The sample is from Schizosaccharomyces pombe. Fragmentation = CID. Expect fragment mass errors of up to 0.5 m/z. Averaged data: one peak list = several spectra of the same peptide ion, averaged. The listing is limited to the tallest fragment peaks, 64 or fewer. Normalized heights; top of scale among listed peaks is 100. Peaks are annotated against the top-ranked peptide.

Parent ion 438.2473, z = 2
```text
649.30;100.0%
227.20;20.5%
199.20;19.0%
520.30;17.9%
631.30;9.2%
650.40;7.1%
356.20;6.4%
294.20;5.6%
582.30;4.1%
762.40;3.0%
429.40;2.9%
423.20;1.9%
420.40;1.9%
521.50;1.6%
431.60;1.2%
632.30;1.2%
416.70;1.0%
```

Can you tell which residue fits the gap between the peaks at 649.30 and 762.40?
The residue matching the gap of 113.10 is leucine or isoleucine (L/I), residue mass 113.08.

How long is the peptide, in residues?
It has 7 residues.

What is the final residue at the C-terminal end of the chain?
Lysine (K)

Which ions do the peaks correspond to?
* 649.30 = y5
* 227.20 = b2
* 199.20 = a2
* 520.30 = y4
* 631.30 = y5-18
* 650.40 = y5 13C
* 356.20 = b3
* 294.20 = y2
* 582.30 = b5
* 762.40 = y6
* 429.40 = parent-18^2+
* 423.20 = y3

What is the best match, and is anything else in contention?
LIEPEFK
Conf.: 0.99

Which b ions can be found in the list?
b2, b3 and b5.

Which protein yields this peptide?
Dolichyl-diphosphooligosaccharide--protein glycosyltransferase subunit 3 (ost3, Q8TFH3), residues 70 to 76.

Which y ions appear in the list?
y2, y3, y4, y5 and y6.

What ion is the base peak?
m/z 649.30 is labelled y5, which refers to the last 5 residues (EPEFK), charge 1+.